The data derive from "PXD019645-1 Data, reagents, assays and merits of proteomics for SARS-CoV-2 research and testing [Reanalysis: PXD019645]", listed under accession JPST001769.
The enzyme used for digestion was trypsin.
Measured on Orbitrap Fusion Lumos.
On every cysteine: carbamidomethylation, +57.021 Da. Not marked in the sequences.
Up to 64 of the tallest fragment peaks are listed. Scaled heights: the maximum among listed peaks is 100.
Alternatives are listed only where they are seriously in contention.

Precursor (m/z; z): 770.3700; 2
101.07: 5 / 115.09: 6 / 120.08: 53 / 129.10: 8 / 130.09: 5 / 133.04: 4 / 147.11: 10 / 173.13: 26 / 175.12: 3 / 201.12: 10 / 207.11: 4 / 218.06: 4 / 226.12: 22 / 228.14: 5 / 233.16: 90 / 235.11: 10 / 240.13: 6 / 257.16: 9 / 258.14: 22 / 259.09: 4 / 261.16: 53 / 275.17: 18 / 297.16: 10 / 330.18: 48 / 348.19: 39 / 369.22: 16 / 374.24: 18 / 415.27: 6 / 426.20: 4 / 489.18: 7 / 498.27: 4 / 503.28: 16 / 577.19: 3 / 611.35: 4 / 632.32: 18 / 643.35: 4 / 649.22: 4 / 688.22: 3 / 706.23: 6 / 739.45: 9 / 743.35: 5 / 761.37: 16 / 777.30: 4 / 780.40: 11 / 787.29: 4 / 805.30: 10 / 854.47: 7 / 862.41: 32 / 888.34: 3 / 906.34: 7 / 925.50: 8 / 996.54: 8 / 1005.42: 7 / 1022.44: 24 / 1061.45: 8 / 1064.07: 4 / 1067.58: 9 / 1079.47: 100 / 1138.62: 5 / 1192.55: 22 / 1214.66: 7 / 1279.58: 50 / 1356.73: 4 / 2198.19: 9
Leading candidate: LFSLGCTEEEVQK
Certainty: 0.99
Other possibilities: none found
Mods: only the fixed ones | Molecular formula: C66H106N16O24S | Explained intensity: 78% | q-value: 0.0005 | Observed mass: 1538.725 Da | Residues whose order the peaks leave open: L1-F2
Labelled peaks:
147.11,y1
275.17,y2
374.24,y3
503.28,y4
632.32,y5
761.37,y6
862.41,y7
1022.44,y8
1079.47,y9
1192.55,y10
1279.58,y11
261.16,b2
348.19,b3
129.10,y1-H2O
130.09,y1-NH3
257.16,y2-H2O
258.14,y2-NH3
743.35,y6-H2O
1005.42,y8-NH3
1061.45,y9-H2O
330.18,b3-H2O
233.16,a2
173.13,internal SL-CO
201.12,internal SL
207.11,internal FS-CO
218.06,internal GC
228.14,internal VQ
235.11,internal FS
259.09,internal EE
489.18,internal TEEE
101.07,immonium Q
120.08,immonium F
133.04,immonium C(cam)